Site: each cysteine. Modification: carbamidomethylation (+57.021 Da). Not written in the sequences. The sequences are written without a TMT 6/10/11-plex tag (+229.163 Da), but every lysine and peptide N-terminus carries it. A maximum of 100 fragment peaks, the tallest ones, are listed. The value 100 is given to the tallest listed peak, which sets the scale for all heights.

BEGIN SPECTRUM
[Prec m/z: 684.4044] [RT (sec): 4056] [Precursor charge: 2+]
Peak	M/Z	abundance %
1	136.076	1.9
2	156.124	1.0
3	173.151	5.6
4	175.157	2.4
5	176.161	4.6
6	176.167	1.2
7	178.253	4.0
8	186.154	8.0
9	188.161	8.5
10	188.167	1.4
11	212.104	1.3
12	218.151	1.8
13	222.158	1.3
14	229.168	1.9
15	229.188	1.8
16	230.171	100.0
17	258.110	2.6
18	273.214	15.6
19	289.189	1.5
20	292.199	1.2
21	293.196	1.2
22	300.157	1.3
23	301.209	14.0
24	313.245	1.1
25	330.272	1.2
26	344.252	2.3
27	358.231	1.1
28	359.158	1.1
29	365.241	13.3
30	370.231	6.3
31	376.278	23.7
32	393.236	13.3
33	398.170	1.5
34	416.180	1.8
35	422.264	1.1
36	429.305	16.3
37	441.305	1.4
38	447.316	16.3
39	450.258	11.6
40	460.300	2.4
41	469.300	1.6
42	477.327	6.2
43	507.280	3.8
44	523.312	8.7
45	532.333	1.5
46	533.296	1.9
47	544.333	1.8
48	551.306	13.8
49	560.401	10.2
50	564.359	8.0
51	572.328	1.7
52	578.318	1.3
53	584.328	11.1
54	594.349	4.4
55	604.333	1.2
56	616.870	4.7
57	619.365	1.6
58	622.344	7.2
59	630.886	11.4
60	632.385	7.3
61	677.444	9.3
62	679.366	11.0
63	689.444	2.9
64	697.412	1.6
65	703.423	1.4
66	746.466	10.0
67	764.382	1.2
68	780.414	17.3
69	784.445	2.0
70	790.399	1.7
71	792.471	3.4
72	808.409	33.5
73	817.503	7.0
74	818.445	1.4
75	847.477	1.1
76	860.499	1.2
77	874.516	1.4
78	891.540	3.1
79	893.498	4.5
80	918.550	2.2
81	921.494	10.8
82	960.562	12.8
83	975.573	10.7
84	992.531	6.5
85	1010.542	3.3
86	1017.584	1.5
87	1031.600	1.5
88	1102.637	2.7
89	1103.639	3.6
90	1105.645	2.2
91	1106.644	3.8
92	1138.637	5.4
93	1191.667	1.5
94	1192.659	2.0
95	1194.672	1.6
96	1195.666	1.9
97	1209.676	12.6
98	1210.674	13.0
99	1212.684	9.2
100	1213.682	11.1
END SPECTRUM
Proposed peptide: YGTAGEIAK
Confidence: 99%
Mass error: +5.9 ppm; Intensity explained: 57%; Bonds covered: 8 of 8; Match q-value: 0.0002; From protein: Glycoside hydrolase family 18 (Dhaf_4489, B8FWJ2); Location: 151-159; Organism: Desulfitobacterium hafniense; Neutral mass: 1366.794 Da; Stretches of unproven order: none
Peak annotations: 136.076 imm(Y) | 230.171 whole tag | 258.110 internal-AGE | 300.157 internal-GEI | 359.158 internal-TAGE | 365.241 a1 | 376.278 y1 | 393.236 b1 | 422.264 a2 | 429.305 y2-H2O | 447.316 y2 | 450.258 b2 | 523.312 a3 | 533.296 b3-H2O | 551.306 b3 | 560.401 y3 | 594.349 a4 | 604.333 b4-H2O | 622.344 b4 | 679.366 b5 | 689.444 y4 | 746.466 y5 | 780.414 a6 | 790.399 b6-H2O | 808.409 b6 | 817.503 y6 | 893.498 a7 | 918.550 y7 | 921.494 b7 | 975.573 y8 | 992.531 b8

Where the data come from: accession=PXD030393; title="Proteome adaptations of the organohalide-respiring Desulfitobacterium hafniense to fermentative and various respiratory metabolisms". Taxonomy: Desulfitobacterium hafniense DCB-2. Sample conditions: strain: DCB-2; material: cells; extract: OFF-Gel peptide fraction; fraction: 07. Digestion protease: trypsin. MS instrument: Orbitrap Fusion Lumos | fragmentation: HCD.